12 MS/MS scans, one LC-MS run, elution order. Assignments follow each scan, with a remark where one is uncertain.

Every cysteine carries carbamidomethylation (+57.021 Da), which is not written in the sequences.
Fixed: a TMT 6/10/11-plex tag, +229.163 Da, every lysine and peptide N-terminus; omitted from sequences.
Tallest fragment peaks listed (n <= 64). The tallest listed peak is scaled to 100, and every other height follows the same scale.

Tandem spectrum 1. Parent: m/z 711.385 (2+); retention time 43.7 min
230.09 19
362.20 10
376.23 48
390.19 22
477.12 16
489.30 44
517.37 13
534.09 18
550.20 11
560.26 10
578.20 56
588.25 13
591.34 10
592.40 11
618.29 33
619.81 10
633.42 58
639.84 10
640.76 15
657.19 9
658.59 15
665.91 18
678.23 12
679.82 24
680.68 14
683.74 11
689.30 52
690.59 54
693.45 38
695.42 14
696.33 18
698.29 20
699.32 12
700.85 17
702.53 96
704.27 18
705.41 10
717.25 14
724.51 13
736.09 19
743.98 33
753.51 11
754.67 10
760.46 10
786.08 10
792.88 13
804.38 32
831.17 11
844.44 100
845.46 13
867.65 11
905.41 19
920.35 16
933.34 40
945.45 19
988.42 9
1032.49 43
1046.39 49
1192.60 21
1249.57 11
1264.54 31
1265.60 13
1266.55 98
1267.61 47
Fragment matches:
m/z 362.20: a1
m/z 376.23: y1
m/z 390.19: b1
m/z 477.12: b2
m/z 489.30: y2
m/z 550.20: a3
m/z 560.26: b3-H2O
m/z 578.20: b3
m/z 618.29: y3
m/z 657.19: b4-H2O
m/z 702.53: precursor-H2O^2+
m/z 804.38: b5
m/z 844.44: y5
m/z 845.46: y5 isotope
m/z 933.34: b6
m/z 945.45: y6
m/z 1032.49: y7
m/z 1046.39: b7
First choice: CSTPEEIK
Probability: 75%
Alternative assignments: none found

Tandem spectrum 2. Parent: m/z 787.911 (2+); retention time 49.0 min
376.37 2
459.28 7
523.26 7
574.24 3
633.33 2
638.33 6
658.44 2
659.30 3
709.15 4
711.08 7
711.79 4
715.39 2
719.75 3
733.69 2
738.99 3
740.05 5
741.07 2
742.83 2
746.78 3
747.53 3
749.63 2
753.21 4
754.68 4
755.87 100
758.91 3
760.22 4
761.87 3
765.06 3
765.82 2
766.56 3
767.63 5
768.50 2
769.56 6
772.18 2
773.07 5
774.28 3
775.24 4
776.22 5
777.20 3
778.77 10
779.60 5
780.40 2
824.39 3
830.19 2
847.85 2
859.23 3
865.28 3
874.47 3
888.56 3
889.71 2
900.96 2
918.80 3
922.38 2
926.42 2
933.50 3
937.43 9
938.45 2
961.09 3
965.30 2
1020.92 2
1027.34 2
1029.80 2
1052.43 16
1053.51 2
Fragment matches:
m/z 376.37: y1
m/z 459.28: b2
m/z 523.26: y2
m/z 638.33: y3
m/z 659.30: b4
m/z 778.77: precursor-H2O^2+
m/z 937.43: b6
m/z 938.45: b6 isotope
m/z 1052.43: b7
m/z 1053.51: b7 isotope
First choice: TQSIYDDM(+15.99)K
Probability: 99%
Alternative assignments: none found

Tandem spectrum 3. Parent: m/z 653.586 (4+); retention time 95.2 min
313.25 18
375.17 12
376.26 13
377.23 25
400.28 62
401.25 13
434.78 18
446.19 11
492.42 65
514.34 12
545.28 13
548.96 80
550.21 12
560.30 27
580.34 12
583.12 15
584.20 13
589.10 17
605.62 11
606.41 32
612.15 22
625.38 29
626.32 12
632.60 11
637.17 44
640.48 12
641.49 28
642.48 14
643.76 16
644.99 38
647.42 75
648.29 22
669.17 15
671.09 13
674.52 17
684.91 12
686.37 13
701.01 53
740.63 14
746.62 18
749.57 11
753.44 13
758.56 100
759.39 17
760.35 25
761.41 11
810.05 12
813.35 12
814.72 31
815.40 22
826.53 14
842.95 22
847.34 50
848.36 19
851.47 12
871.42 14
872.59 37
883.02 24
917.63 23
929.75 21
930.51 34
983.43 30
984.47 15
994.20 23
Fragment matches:
m/z 375.17: y3
m/z 400.28: b2
m/z 401.25: b2 isotope
m/z 446.19: y4
m/z 492.42: b7^2+
m/z 548.96: b8^2+
m/z 560.30: y5
m/z 606.41: b9^2+
m/z 625.38: b4
m/z 626.32: b4 isotope
m/z 647.42: y6
m/z 648.29: y6 isotope
m/z 701.01: y13^2+
m/z 753.44: b5
m/z 758.56: y14^2+
m/z 760.35: y7
m/z 761.41: y7 isotope
m/z 814.72: y15^2+
m/z 826.53: b13^2+
m/z 847.34: y8
m/z 848.36: y8 isotope
m/z 851.47: b6-NH3
m/z 872.59: y16^2+
m/z 883.02: b14^2+
m/z 917.63: b15-H2O^2+
m/z 994.20: y18^2+
First choice: VAPQQDDLDSPQQISISNAEAR
Probability: 99%
Alternative assignments: none found

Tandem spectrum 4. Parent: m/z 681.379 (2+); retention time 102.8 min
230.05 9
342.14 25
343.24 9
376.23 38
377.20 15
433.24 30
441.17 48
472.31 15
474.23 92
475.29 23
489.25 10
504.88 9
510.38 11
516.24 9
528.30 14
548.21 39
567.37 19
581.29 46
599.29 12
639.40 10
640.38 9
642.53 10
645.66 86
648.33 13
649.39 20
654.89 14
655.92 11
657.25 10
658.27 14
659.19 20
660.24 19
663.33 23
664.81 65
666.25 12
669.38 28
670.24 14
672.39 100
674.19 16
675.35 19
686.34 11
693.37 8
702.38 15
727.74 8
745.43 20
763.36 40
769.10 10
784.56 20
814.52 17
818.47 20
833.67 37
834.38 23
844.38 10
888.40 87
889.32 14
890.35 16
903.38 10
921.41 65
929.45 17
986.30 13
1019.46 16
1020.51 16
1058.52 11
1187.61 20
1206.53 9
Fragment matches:
m/z 472.31: b2
m/z 474.23: y4
m/z 475.29: y4 isotope
m/z 510.38: y9^2+
m/z 672.39: precursor-H2O^2+
m/z 702.38: y6
m/z 888.40: b6
m/z 889.32: b6 isotope
m/z 890.35: y8
m/z 1019.46: y9
m/z 1058.52: b8
m/z 1187.61: b9
First choice: LESTLDGLER
Probability: 95%
Alternative assignments: none found

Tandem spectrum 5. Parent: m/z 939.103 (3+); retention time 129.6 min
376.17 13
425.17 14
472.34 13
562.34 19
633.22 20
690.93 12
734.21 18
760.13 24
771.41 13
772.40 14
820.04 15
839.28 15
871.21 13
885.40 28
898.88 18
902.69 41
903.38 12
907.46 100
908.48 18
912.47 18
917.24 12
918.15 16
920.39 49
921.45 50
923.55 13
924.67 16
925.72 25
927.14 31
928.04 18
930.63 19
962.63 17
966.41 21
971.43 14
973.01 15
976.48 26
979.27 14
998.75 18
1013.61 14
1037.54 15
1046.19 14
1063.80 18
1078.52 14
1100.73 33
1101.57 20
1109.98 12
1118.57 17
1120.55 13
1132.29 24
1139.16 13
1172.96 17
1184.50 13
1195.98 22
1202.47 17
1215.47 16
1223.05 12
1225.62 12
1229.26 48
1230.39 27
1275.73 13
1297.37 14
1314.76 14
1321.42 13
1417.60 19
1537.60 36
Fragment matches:
m/z 425.17: y3
m/z 472.34: b2
m/z 562.34: y4
m/z 633.22: y5
m/z 734.21: y6
m/z 771.41: b5
m/z 903.38: y7-NH3
m/z 920.39: y7
m/z 966.41: y16^2+
m/z 971.43: b7
m/z 1100.73: b8
m/z 1101.57: b8 isotope
m/z 1118.57: b18-H2O^2+
m/z 1120.55: y9
m/z 1172.96: y20^2+
m/z 1195.98: b19^2+
m/z 1215.47: b9
m/z 1321.42: b21^2+
m/z 1417.60: b11
First choice: LEPSDLSEDSDYDSIWTAHSYR
Probability: 99%
Alternative assignments: none found

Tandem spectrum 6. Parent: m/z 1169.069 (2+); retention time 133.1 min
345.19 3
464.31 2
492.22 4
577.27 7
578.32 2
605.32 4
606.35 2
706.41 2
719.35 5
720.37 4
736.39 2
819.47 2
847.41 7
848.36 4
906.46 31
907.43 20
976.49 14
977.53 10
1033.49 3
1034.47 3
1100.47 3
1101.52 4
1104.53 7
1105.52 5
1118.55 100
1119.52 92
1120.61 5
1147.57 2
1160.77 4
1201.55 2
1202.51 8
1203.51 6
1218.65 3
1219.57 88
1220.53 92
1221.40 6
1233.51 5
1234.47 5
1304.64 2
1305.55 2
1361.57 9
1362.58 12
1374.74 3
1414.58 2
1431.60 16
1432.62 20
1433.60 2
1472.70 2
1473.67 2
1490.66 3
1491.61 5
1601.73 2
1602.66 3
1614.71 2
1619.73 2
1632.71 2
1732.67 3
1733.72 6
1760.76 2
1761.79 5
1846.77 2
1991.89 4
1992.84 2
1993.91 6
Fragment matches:
m/z 345.19: b1
m/z 464.31: a2
m/z 492.22: b2
m/z 577.27: y5
m/z 578.32: y5 isotope
m/z 605.32: b3
m/z 606.35: b3 isotope
m/z 706.41: y6
m/z 719.35: b4
m/z 847.41: b5
m/z 848.36: b5 isotope
m/z 906.46: y8
m/z 907.43: y8 isotope
m/z 976.49: b6
m/z 977.53: b6 isotope
m/z 1033.49: b7
m/z 1100.47: y10-H2O
m/z 1101.52: y10-NH3
m/z 1104.53: b8
m/z 1105.52: b8 isotope
m/z 1118.55: y10
m/z 1201.55: b9-H2O
m/z 1202.51: b9-NH3
m/z 1203.51: b9-NH3 isotope
m/z 1219.57: b9
m/z 1233.51: y11
m/z 1234.47: y11 isotope
m/z 1304.64: y12
m/z 1305.55: y12 isotope
m/z 1361.57: y13
m/z 1414.58: b11-NH3
m/z 1431.60: b11
m/z 1472.70: y14-H2O
m/z 1473.67: y14-NH3
m/z 1601.73: y15-NH3
m/z 1614.71: b13-NH3
m/z 1732.67: y16
m/z 1760.76: b14
First choice: DFLNQEGADPDSIEMVATR
Probability: 99%
Alternative assignments: none found

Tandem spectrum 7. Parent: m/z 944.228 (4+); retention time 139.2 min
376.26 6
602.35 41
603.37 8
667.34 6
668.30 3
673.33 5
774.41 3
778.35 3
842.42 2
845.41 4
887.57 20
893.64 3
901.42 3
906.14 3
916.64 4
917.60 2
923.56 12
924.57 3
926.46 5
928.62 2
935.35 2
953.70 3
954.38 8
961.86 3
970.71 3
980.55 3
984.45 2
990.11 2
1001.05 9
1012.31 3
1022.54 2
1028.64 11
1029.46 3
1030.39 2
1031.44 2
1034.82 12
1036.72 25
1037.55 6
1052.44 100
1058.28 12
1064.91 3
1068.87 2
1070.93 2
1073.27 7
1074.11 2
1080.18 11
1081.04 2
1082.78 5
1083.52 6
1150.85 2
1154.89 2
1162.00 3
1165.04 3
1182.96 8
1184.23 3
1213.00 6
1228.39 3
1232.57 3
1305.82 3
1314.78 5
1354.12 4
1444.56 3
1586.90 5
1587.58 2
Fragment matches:
m/z 376.26: y1
m/z 602.35: y3
m/z 673.33: y4
m/z 774.41: y5
m/z 845.41: b14^2+
m/z 887.57: y6
m/z 923.56: b16^2+
m/z 980.55: b8
m/z 1036.72: b18^2+
m/z 1080.18: b19^2+
m/z 1586.90: b28^2+
First choice: SVGGSEHPPQWSPNGVLLSPEDEEELTAPEK
Probability: 90%
Alternative assignments: none found

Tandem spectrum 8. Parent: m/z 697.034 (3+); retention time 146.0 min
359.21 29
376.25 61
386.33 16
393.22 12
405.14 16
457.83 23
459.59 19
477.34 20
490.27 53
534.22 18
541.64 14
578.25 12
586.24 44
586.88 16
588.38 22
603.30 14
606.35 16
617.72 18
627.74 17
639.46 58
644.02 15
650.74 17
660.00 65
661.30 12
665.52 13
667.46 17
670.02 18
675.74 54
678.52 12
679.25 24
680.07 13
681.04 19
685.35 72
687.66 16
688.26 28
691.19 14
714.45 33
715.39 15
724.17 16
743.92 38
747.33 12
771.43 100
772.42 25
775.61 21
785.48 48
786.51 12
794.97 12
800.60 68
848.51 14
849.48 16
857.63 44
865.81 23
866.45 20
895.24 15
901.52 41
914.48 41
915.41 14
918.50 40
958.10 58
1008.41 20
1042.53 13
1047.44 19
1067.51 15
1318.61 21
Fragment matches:
m/z 359.21: y3 or b1
m/z 386.33: y7^2+
m/z 490.27: y4
m/z 586.24: b8^2+
m/z 588.38: y10^2+
m/z 603.30: y5
m/z 660.00: b9^2+
m/z 688.26: y12^2+
m/z 691.19: precursor-H2O^3+
m/z 714.45: b4
m/z 715.39: b4 isotope
m/z 743.92: b11^2+
m/z 771.43: y7
m/z 772.42: y7 isotope
m/z 785.48: b5
m/z 786.51: b5 isotope
m/z 800.60: b12^2+
m/z 865.81: y15^2+ or b13^2+
m/z 901.52: b14^2+
m/z 914.48: b6
m/z 915.41: b6 isotope
m/z 918.50: y8
m/z 958.10: b15^2+
m/z 1042.53: b7
m/z 1047.44: y9
m/z 1318.61: b9
First choice: EIEIAEQEM(+15.99)PALMALR
Probability: 99%
Alternative assignments: none found

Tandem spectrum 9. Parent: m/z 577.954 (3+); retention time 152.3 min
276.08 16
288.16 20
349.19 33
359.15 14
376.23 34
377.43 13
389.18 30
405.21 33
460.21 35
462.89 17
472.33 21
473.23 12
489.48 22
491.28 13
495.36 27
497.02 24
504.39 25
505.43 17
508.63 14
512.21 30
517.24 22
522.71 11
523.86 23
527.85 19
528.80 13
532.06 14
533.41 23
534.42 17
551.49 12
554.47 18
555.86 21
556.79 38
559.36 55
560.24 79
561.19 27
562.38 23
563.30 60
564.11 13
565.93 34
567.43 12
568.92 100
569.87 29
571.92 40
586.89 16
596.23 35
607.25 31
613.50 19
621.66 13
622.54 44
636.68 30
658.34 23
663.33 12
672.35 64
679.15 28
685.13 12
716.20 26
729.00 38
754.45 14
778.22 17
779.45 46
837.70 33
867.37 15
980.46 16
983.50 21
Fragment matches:
m/z 276.08: y2
m/z 389.18: y3
m/z 460.21: y4
m/z 472.33: b2
m/z 508.63: y8^2+
m/z 559.36: a3
m/z 563.30: b7^2+
m/z 571.92: precursor-H2O^3+
m/z 607.25: y5
m/z 636.68: b8^2+
m/z 672.35: b9^2+
m/z 716.20: b4
m/z 729.00: b10^2+
m/z 754.45: y6
m/z 779.45: b11^2+
First choice: LEDEFDM(+15.99)FALTR
Probability: 99%
Alternative assignments: none found

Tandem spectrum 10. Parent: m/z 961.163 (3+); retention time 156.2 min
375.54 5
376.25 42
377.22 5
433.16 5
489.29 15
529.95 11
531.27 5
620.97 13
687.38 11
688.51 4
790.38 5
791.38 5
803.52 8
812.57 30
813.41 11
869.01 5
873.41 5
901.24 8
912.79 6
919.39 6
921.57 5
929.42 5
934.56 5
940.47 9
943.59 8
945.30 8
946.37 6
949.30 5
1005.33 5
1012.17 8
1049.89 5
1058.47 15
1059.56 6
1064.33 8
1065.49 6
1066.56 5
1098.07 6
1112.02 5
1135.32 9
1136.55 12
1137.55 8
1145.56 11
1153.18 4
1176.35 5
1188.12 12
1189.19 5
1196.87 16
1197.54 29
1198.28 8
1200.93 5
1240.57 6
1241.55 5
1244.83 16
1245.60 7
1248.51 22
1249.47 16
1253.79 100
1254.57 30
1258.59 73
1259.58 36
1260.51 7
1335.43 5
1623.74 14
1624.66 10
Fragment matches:
m/z 376.25: y1
m/z 377.22: y1 isotope
m/z 489.29: y2
m/z 529.95: b9^2+
m/z 531.27: b3
m/z 620.97: b11-H2O^2+
m/z 687.38: b5
m/z 688.51: b5 isotope
m/z 790.38: y5
m/z 812.57: y12^2+
m/z 869.01: y13^2+
m/z 919.39: y6
m/z 945.30: b8
m/z 1058.47: b9
m/z 1059.56: b9 isotope
m/z 1098.07: y18^2+
m/z 1145.56: b10
m/z 1176.35: y20^2+
m/z 1188.12: b21-H2O^2+
m/z 1197.54: b21^2+
m/z 1240.57: b11-H2O
m/z 1241.55: b11-H2O isotope
m/z 1244.83: b22-H2O^2+
m/z 1253.79: b22^2+
m/z 1258.59: b11
m/z 1259.58: b11 isotope
m/z 1623.74: y12
m/z 1624.66: y12 isotope
First choice: DSVGVSGNLSLPTTEEFEDDAIK
Probability: 99%
Alternative assignments: none found

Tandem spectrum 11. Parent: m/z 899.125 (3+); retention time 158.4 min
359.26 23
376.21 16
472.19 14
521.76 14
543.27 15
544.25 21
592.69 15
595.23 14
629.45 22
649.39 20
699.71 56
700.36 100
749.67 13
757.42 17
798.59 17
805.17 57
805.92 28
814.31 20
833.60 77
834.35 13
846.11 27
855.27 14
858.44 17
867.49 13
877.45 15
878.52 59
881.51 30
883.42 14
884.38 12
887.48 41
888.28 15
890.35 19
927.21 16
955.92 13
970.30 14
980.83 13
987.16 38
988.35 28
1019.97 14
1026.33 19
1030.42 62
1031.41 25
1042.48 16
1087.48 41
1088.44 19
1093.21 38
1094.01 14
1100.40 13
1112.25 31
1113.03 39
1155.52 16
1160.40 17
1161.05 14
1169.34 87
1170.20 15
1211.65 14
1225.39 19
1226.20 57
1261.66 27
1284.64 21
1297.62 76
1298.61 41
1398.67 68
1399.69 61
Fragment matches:
m/z 359.26: y3
m/z 472.19: y4
m/z 543.27: y5
m/z 629.45: b4
m/z 649.39: b12^2+
m/z 699.71: y13^2+
m/z 700.36: b5
m/z 757.42: b6
m/z 798.59: b15^2+
m/z 805.17: y15^2+
m/z 814.31: b7
m/z 833.60: y16^2+
m/z 846.11: b16-H2O^2+
m/z 858.44: y8
m/z 883.42: b8-H2O
m/z 1019.97: b19^2+
m/z 1030.42: b9
m/z 1031.41: b9 isotope
m/z 1087.48: b10
m/z 1088.44: b10 isotope
m/z 1113.03: b21^2+
m/z 1169.34: b22^2+
m/z 1284.64: y12-NH3
m/z 1297.62: b12
m/z 1298.61: b12 isotope
m/z 1398.67: y13
m/z 1399.69: y13 isotope
First choice: AQEAAGGSEGPLPNSLEEADALLAR
Probability: 90%
Alternative assignments: none found

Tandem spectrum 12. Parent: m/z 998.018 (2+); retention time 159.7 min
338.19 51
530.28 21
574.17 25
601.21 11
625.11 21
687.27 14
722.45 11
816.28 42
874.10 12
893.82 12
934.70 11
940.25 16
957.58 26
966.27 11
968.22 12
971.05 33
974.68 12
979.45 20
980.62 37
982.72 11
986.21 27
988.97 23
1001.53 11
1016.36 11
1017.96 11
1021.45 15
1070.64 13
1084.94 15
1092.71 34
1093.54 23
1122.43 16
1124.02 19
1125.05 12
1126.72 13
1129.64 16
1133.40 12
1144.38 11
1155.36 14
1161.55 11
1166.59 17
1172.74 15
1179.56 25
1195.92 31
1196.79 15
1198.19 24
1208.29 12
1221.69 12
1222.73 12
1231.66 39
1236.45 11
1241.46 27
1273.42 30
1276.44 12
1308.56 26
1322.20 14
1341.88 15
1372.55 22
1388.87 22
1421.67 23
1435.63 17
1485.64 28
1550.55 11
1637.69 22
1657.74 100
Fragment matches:
m/z 338.19: y2
m/z 574.17: b3
m/z 687.27: b4
m/z 722.45: y6
m/z 816.28: b5
m/z 979.45: y8
m/z 988.97: precursor-H2O^2+
m/z 1016.36: b7
m/z 1092.71: y9
m/z 1093.54: y9 isotope
m/z 1144.38: b8
m/z 1161.55: y10-H2O
m/z 1179.56: y10
m/z 1273.42: b9
m/z 1308.56: y11
m/z 1372.55: b10
m/z 1421.67: y12
m/z 1485.64: b11
m/z 1550.55: y13
m/z 1637.69: y14
m/z 1657.74: b13
First choice: QSELESIQEVLGDYR
Probability: 99%
Alternative assignments: none found

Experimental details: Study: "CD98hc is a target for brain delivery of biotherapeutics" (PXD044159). Taxon: Homo sapiens. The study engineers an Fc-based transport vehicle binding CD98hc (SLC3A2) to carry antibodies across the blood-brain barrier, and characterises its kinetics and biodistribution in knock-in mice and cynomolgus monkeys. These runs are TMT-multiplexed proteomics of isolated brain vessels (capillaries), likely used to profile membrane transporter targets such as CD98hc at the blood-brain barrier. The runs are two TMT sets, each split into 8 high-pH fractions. Cleaved with trypsin. Mass spectrometer Orbitrap Fusion, fragmentation CID. Expect fragment mass errors of up to 0.5 m/z.